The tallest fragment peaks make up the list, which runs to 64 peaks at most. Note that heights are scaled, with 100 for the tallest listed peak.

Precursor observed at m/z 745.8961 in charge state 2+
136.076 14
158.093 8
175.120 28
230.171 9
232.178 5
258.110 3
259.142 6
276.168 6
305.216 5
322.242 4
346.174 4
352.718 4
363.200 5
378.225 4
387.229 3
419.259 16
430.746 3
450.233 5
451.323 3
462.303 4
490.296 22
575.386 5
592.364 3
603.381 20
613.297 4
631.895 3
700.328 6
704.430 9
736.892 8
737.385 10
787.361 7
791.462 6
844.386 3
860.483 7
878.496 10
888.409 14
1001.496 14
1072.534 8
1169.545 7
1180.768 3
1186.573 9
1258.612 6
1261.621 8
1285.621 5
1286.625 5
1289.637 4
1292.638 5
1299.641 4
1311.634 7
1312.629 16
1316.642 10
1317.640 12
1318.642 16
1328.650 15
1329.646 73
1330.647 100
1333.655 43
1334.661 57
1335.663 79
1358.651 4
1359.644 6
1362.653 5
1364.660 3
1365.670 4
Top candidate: (+304.21)-NAITSSYSSTR
Match confidence: 0.99
Alternative assignments: -
Mods: a TMTpro tag on the N-terminus
Elemental formula: C56[13C]7H104N16[15N]2O23
Intensity explained: 32%
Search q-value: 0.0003
Neutral mass: 1489.778 Da
Residues whose order the peaks leave open: none
Fragment annotation:
136.076 14 imm Y
158.093 8 y1-NH3
175.120 28 y1
230.171 9 ?
232.178 5 ?
258.110 3 ?
259.142 6 y2-NH3
276.168 6 y2
305.216 5 tag ion
322.242 4 ?
346.174 4 y3-NH3
352.718 4 ?
363.200 5 y3
378.225 4 ?
387.229 3 ?
419.259 16 b1
430.746 3 ?
450.233 5 y4
451.323 3 ?
462.303 4 a2
490.296 22 b2
575.386 5 a3
592.364 3 ?
603.381 20 b3
613.297 4 y5
631.895 3 ?
700.328 6 y6
704.430 9 b4
736.892 8 prec-H2O++
737.385 10 prec-NH3++
787.361 7 y7
791.462 6 b5
844.386 3 ?
860.483 7 b6-H2O
878.496 10 b6
888.409 14 y8
1001.496 14 y9
1072.534 8 y10
1169.545 7 ?
1180.768 3 ?
1186.573 9 ?
1258.612 6 ?
1261.621 8 ?
1285.621 5 ?
1286.625 5 ?
1289.637 4 ?
1292.638 5 ?
1299.641 4 b10-NH3
1311.634 7 ?
1312.629 16 ?
1316.642 10 ?
1317.640 12 ?
1318.642 16 ?
1328.650 15 ?
1329.646 73 ?
1330.647 100 ?
1333.655 43 ?
1334.661 57 ?
1335.663 79 ?
1358.651 4 ?
1359.644 6 ?
1362.653 5 ?
1364.660 3 ?
1365.670 4 ?

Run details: Source species: Mus musculus. Recorded for this sample: run type: fraction series; material: hippocampus; fraction: 40. Proteins were cut into peptides with trypsin. These are HCD spectra acquired on Orbitrap Exploris 480.